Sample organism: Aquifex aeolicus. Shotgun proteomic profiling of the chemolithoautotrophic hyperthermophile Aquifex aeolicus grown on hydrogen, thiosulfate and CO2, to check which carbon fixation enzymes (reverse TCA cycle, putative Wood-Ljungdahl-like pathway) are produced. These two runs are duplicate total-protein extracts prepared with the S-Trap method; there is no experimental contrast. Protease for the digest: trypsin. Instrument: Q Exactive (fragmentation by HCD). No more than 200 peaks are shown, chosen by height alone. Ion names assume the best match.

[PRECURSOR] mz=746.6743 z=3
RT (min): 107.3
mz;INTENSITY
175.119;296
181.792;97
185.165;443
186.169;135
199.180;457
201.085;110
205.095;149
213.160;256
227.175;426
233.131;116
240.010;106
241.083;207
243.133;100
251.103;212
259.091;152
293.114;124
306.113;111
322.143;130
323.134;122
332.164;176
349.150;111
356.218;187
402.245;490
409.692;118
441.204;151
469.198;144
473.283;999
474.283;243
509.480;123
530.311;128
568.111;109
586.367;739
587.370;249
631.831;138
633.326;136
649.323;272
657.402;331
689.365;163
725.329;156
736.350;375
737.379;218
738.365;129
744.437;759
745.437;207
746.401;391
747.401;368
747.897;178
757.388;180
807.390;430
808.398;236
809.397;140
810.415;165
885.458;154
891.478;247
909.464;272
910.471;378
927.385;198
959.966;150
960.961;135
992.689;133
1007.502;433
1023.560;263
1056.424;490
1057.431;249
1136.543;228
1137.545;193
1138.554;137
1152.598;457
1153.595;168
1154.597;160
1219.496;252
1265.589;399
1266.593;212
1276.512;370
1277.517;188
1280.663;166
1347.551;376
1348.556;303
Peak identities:
175.119 → y1
251.103 → a2
306.113 → internal AM[+15.9949]S
402.245 → y4
473.283 → y5
474.283 → y5 M+1
586.367 → y6
587.370 → y6 M+1
657.402 → y7
744.437 → y8
745.437 → y8 M+1
891.478 → y9
927.385 → b7
1056.424 → b8
1057.431 → b8 M+1
1219.496 → b9
1276.512 → b10
1277.517 → b10 M+1
1347.551 → b11
1348.556 → b11 M+1
Match: DYYRAEEEYGAM[+15.9949]SAIAGAVR (0.99)
Chemical formula: C96H144N26O34S; Error: -2.2 ppm; Intensity explained: 38%; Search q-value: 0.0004; Protein: Ferredoxin oxidoreductase alpha subunit (forA2, O67229); Location: 67-86; Species: Aquifex aeolicus; Observed mass: 2237.001 Da